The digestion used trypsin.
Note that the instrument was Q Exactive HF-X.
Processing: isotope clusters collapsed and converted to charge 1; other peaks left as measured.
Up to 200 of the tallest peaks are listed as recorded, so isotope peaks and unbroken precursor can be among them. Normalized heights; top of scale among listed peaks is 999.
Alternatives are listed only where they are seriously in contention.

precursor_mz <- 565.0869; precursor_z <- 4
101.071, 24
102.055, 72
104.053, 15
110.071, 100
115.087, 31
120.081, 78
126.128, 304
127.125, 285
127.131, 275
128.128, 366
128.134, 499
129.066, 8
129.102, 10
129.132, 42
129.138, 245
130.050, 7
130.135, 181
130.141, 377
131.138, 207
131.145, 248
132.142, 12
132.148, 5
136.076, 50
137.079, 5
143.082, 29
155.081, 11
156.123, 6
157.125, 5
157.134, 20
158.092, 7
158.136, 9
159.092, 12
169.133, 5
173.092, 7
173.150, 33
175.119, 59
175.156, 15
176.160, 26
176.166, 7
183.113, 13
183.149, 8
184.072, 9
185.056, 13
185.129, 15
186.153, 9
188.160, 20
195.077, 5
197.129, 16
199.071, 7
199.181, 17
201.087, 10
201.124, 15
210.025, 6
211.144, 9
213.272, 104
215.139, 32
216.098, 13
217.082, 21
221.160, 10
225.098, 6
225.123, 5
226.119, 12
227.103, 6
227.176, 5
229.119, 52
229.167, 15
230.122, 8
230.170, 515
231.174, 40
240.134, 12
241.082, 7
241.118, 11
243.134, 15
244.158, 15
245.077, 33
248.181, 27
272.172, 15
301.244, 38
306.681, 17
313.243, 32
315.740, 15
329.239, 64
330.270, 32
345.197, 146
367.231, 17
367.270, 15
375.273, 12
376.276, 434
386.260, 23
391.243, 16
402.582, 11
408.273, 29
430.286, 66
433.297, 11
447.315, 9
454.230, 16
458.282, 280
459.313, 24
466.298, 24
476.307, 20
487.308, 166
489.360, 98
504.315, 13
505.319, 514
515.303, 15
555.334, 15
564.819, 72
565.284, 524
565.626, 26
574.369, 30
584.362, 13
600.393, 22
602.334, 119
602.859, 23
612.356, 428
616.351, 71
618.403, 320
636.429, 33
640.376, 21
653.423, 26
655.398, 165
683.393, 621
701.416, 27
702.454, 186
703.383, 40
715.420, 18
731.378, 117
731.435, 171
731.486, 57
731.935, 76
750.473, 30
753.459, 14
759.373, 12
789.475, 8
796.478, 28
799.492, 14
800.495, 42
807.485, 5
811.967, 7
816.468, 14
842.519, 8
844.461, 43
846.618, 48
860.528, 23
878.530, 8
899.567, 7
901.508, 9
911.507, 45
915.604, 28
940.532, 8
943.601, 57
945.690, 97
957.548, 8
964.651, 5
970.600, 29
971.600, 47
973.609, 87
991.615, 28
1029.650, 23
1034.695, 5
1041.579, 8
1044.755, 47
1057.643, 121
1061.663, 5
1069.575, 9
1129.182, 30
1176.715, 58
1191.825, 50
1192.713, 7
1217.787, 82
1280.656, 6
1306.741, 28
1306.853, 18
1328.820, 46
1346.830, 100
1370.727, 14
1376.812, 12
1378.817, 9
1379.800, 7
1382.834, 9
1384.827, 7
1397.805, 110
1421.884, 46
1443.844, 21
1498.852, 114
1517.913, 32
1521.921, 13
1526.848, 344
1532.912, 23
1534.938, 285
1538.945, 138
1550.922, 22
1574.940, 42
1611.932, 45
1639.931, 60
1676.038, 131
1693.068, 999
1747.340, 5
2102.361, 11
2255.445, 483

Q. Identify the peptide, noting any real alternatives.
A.
1. (tmt)-DLPGALDEK(tmt)ELIEK(tmt) (very high)

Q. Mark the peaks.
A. 101.071 int(GA-CO), 102.055 imm. E, 126.128 reporter, 127.125 reporter, 127.131 reporter, 128.128 reporter, 128.134 reporter, 129.066 int(GA), 129.132 reporter, 129.138 reporter, 130.135 reporter, 130.141 reporter, 131.138 reporter, 131.145 reporter, 132.142 reporter iso1, 132.148 reporter iso1, 155.081 int(PG), 157.134 int(AL-CO), 183.149 int(LP-CO), 185.129 int(AL), 199.181 int(LI-CO), 201.124 int(LD-CO), 211.144 int(LP), 215.139 int(EL-CO), 217.082 int(DE-CO), 225.123 int(EL-H2O), 226.119 int(PGA), 227.176 int(LI), 229.119 int(LD), 230.122 int(LD) iso1, 230.170 tag ion, 231.174 tag ion iso1, 243.134 int(EL), 244.158 y2-H2O²⁺, 245.077 int(DE), 345.197 b1, 376.276 y1, 430.286 a2, 454.230 int(PGALD), 458.282 b2, 487.308 y2-H2O, 505.319 y2, 555.334 b3, 584.362 a4, 600.393 y3-H2O, 602.334 int(DEK(tmt)), 612.356 b4, 616.351 int(EK(tmt)E), 618.403 y3, 655.398 a5, 683.393 b5, 715.420 int(LDEK(tmt)), 731.378 int(DEK(tmt)E), 731.435 y8²⁺, 731.486 y4, 731.935 y8²⁺ iso1, 796.478 b6, 842.519 y5-H2O, 860.528 y5, 911.507 b7, 1217.787 y6, 1328.820 y7-H2O, 1346.830 y7, 1379.800 b9-H2O, 1397.805 b9, 1443.844 y8-H2O, 1498.852 a10, 1526.848 b10, 1574.940 y9, 1611.932 a11, 1639.931 b11

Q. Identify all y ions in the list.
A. y1, y2, y3, y4, y5, y6, y7, y8 and y9.